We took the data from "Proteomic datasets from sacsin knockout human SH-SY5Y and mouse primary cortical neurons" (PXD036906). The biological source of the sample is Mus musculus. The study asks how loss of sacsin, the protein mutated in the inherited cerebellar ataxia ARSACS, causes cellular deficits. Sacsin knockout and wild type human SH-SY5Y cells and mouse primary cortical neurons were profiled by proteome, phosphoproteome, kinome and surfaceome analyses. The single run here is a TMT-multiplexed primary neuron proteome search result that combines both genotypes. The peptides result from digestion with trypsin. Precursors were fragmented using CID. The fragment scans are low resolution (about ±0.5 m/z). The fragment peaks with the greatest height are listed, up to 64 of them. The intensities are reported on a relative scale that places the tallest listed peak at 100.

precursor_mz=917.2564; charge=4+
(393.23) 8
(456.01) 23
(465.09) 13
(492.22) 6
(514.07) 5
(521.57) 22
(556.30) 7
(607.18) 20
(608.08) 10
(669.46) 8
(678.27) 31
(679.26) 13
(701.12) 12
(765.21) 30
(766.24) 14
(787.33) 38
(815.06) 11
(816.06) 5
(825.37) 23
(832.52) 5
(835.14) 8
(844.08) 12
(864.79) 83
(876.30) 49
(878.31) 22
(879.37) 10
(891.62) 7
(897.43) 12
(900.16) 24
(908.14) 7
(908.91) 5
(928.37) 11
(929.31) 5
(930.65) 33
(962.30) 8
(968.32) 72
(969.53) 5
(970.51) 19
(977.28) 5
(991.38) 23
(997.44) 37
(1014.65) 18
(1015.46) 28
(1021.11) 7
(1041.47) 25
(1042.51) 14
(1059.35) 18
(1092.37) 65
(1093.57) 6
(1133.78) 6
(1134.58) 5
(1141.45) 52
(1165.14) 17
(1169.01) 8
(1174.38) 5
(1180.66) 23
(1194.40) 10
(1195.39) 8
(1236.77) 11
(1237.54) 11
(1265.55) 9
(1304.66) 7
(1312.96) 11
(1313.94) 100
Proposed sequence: (tmt)-NVLITSALPYVNNVPHLGNIIGC(cam)VLSADVFAR (prob. 99%)
Mods: a TMT 6/10/11-plex tag on the N-terminus and carbamidomethylation on C23
Elemental formula: C163[13C]4H270N43[15N]O46S
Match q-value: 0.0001
Protein: Methionine--tRNA ligase, cytoplasmic (Mars1, Q68FL6)
Position in protein: 267-298
Species: Mus musculus
Residues the ladder does not order: N1-L3, T5-A7, P9-V14, P15-I21, F30-R32
Fragment assignments:
y3	393.23
y4	492.22
b3	556.30
y5	607.18
y5+i	608.08
b4	669.46
y6	678.27
y6+i	679.26
y7	765.21
y7+i	766.24
y8	878.31
y8+i	879.37
b7	928.37
b7+i	929.31
y18^2	970.51
y9	977.28
b8	1041.47
b8+i	1042.51
y11	1194.40
y11+i	1195.39
b21^2	1236.77
b22^2	1265.55
y24^2	1312.96